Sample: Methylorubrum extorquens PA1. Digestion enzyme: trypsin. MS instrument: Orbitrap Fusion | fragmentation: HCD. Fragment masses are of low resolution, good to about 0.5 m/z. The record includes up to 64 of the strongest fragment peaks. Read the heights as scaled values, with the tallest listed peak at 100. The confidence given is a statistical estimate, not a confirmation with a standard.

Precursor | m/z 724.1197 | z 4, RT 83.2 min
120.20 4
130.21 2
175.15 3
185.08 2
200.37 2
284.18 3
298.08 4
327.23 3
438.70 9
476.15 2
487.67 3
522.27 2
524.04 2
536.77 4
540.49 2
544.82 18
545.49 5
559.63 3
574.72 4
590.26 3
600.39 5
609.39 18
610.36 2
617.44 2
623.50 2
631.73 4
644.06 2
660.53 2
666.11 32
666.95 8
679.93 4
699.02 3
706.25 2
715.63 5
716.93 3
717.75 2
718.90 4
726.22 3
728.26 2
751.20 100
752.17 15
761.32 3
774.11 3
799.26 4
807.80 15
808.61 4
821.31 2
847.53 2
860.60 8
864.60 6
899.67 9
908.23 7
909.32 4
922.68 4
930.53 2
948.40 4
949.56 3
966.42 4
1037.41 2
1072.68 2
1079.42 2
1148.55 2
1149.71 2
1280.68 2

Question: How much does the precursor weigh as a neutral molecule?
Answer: Neutral mass = 4 × (m/z − 1.00728) = 2892.450 Da.

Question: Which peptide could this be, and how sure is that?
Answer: EGEFMRDTLSNLGLIEPDRPAITYR
Confidence: very high, 99%

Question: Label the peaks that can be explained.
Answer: 175.15 [y1], 623.50 [y5], 438.70 [y7²⁺], 544.82 [y9²⁺], 609.39 [y10²⁺], 666.11 [y11²⁺], 751.20 [y13²⁺], 807.80 [y14²⁺], 864.60 [y15²⁺], 908.23 [y16²⁺], 1072.68 [y19²⁺], 860.60 [y22³⁺], 966.42 [b8], 1079.42 [b9], 298.08 [b3-H2O], 948.40 [b8-H2O], 1148.55 [b10-H2O], 120.20 [Imm-F]

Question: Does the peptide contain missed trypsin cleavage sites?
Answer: It contains 1, located after R6.

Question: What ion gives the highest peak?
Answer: The signal at m/z 751.20 is annotated y13²⁺: the last 13 residues (GLIEPDRPAITYR), charge 2+.